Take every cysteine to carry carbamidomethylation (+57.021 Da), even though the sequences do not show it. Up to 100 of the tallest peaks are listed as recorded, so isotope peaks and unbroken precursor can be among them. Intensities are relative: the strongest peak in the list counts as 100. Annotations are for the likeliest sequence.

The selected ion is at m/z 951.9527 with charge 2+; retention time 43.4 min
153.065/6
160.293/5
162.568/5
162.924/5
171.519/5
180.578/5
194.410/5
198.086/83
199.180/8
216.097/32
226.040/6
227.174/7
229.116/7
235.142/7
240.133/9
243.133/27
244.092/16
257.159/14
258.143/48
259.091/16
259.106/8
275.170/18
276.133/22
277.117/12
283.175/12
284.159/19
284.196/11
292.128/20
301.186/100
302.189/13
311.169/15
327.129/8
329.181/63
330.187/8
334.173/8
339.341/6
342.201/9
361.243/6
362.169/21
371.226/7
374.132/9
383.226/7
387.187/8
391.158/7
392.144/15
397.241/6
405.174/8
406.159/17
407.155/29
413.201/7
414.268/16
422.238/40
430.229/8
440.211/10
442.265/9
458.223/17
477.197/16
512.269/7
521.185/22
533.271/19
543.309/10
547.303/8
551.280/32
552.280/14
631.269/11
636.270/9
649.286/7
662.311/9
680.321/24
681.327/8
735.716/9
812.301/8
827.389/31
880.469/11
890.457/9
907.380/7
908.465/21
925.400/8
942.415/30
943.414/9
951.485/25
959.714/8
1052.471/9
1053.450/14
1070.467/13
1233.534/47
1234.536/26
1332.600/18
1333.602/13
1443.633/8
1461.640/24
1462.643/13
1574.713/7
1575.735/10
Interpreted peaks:
275.170	y2
422.238	y3
551.280	y4
680.321	y5
827.389	y6
942.415	y7
1070.467	y8
1233.534	y9
1332.600	y10
1461.640	y11
216.097	b3
329.181	b4
442.265	b5
257.159	y2-H2O
258.143	y2-NH3
533.271	y4-H2O
662.311	y5-H2O
1052.471	y8-H2O
1053.450	y8-NH3
1443.633	y11-H2O
198.086	b3-H2O
311.169	b4-H2O
301.186	a4
414.268	a5
199.180	int(LI-CO)
227.174	int(LI)
229.116	int(EV)
243.133	int(IE)
244.092	int(QD)
259.091	int(EE)
259.106	int(FE-H2O)
276.133	int(FQ)
277.117	int(FE)
284.196	int(GLI)
292.128	int(YQ)
342.201	int(IEV)
371.226	int(SGLI)
374.132	int(DFE-H2O)
391.158	int(QDF)
392.144	int(DFE)
405.174	int(EFQ)
406.159	int(FEE)
407.155	int(YQD)
521.185	int(DFEE)
302.189	a4 13C
330.187	b4 13C
552.280	y4 13C
681.327	y5 13C
943.414	y7 13C
1234.536	y9 13C
1333.602	y10 13C
1462.643	y11 13C
Candidate: ASGLIEVYQDFEEFQK
Estimated confidence: secure
Calculated monoisotopic mass: 1901.9047 Da
Error: -7.3 ppm
Matched intensity: 74%
Bond coverage: 12 of 15
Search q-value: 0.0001
Source protein: beta-N-acetylhexosaminidase (Fjoh_2118, A5FI29)
Position in protein: 499-514
Protein's organism: Flavobacterium johnsoniae
Precursor neutral mass: 1901.891 Da
Order not fixed by the main ion series: A1-G3, Q15-K16

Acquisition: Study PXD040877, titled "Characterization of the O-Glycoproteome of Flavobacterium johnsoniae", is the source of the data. organism=Flavobacterium johnsoniae UW101. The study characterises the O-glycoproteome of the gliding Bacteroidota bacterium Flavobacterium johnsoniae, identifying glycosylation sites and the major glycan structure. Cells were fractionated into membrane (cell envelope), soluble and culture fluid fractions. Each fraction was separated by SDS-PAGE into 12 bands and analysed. Sample details: strain: UW101; material: soluble fraction; extract: SDS-PAGE gel bands, trypsin digest. The digestion used trypsin. These spectra were measured on Orbitrap Fusion Lumos.